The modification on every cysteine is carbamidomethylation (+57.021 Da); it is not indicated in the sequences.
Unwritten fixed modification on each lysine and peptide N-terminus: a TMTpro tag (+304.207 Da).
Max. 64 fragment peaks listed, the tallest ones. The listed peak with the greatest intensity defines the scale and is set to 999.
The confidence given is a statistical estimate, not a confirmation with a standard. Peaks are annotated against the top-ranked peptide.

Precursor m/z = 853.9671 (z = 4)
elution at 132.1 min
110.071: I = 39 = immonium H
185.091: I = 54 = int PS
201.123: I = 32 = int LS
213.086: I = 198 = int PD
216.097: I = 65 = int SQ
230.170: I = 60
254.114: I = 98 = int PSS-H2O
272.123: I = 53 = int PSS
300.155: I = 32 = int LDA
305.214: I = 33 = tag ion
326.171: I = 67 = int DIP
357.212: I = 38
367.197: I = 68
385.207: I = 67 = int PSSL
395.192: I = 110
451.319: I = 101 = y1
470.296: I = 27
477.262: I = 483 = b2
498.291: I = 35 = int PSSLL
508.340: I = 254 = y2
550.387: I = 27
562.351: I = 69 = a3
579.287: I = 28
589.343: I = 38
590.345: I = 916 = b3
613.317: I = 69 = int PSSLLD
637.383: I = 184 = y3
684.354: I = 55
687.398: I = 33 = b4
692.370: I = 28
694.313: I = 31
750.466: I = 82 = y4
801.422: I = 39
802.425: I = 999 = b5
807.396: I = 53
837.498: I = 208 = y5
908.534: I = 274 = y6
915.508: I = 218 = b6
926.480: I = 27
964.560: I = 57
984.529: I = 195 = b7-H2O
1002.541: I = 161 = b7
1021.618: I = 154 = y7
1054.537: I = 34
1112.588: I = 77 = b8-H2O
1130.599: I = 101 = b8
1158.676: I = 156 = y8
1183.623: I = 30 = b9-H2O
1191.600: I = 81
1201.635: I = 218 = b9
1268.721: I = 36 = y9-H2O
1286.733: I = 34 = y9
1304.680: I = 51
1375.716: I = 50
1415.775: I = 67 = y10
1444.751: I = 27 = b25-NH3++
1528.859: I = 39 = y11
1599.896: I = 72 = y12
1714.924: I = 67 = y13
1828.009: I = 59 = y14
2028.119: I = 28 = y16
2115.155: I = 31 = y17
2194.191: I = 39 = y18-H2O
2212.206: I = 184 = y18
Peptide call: GDIPDLSQAPSSLLDALEQHLASLEGK
Estimated confidence: 99%
Modifications: only the fixed ones | Formula: C137[13C]14H248N34[15N]4O50 | Calculated monoisotopic mass: 3411.8383 Da | Precursor error: +0.3 ppm | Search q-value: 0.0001 | Order taken from the database: G1-D2, S12-L13

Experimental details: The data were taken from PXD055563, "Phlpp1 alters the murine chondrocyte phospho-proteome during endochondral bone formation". Sample: Mus musculus. Sample conditions: material: chondrocytes; extract: total protein (unenriched); fraction: 11. The proteins were cleaved with trypsin. Analysis was carried out on Orbitrap Fusion Lumos.